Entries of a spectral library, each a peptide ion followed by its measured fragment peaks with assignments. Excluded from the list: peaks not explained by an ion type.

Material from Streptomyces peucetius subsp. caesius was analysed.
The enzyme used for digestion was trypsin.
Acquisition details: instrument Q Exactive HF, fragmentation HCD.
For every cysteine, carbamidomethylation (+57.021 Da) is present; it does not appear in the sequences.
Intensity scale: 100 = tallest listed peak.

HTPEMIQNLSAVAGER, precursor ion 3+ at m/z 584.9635
129.066: 6 = internal-AG
141.066: 7 = internal-SA-H2O
143.118: 17 = internal-AV-CO
158.093: 11 = y1-NH3
159.077: 8 = internal-SA
171.113: 8 = internal-AV
173.129: 27 = internal-LS-CO
175.119: 53 = y1
183.113: 5 = internal-LS-H2O
187.072: 7 = internal-GE
199.107: 6 = internal-TP
200.140: 9 = internal-NL-CO
201.123: 10 = internal-LS
227.103: 8 = internal-PE
228.134: 9 = internal-NL
239.114: 34 = b2
242.149: 9 = internal-IQ
243.109: 8 = internal-QN
344.157: 6 = y3-NH3
358.145: 11 = internal-PEM
361.184: 16 = y3
415.195: 9 = y4-NH3
432.214: 28 = y4
465.211: 9 = b4
471.229: 9 = internal-PEMI
531.291: 30 = y5
578.238: 17 = b5-H2O
596.248: 34 = b5
602.328: 43 = y6
689.358: 100 = y7
691.329: 21 = b6-H2O
709.336: 19 = b6
802.447: 16 = y8
819.382: 8 = b7-H2O
837.390: 15 = b7
899.461: 6 = y9-NH3
916.479: 18 = y9
934.417: 6 = b8-NH3
951.430: 19 = b8
1044.537: 7 = y10
Chance of being right: 0.99

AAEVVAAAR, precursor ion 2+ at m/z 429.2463
72.081: 49 = imm. V
84.045: 8 = imm. E-H2O
102.055: 25 = imm. E
112.087: 6 = imm. R-NH3
115.087: 72 = a2
143.082: 100 = b2
143.118: 5 = internal-VA-CO
158.092: 7 = y1-NH3
171.113: 8 = internal-VA
171.149: 4 = internal-VV-CO
173.092: 5 = internal-AE-CO
175.119: 40 = y1
199.144: 3 = internal-VV
201.088: 13 = internal-AE
201.124: 16 = internal-EV-CO
211.106: 2 = internal-EV-H2O
229.120: 8 = internal-EV
242.150: 4 = internal-VAA
244.153: 4 = y5 2+
246.157: 8 = y2
272.124: 52 = b3
313.187: 3 = internal-VAAA
317.193: 25 = y3
343.199: 5 = a4
371.192: 13 = b4
388.230: 78 = y4
399.224: 4 = internal-AEVV
487.299: 100 = y5
586.369: 39 = y6
697.407: 3 = y7-H2O
715.404: 16 = y7
Chance of being right: 0.99

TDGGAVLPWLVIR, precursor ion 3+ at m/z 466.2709
112.087: 7 = imm. R-NH3
158.092: 10 = y1-NH3
159.092: 47 = imm. W
175.119: 63 = y1
186.087: 19 = internal-GGA
189.087: 10 = a2
217.082: 14 = b2
228.134: 8 = internal-GAV
230.077: 11 = internal-DGG
256.094: 7 = b3-H2O
271.176: 22 = y2-NH3
285.156: 12 = internal-GGAV
288.203: 19 = y2
301.114: 21 = internal-DGGA
313.115: 7 = b4-H2O
370.245: 9 = y3-NH3
384.150: 34 = b5-H2O
387.272: 44 = y3
392.248: 19 = y6 2+
397.223: 19 = internal-LPW
402.161: 23 = b5
483.218: 18 = b6-H2O
496.296: 12 = internal-VLPW
500.356: 100 = y4
501.228: 16 = b6
686.436: 79 = y5
783.488: 95 = y6
Chance of being right: 0.99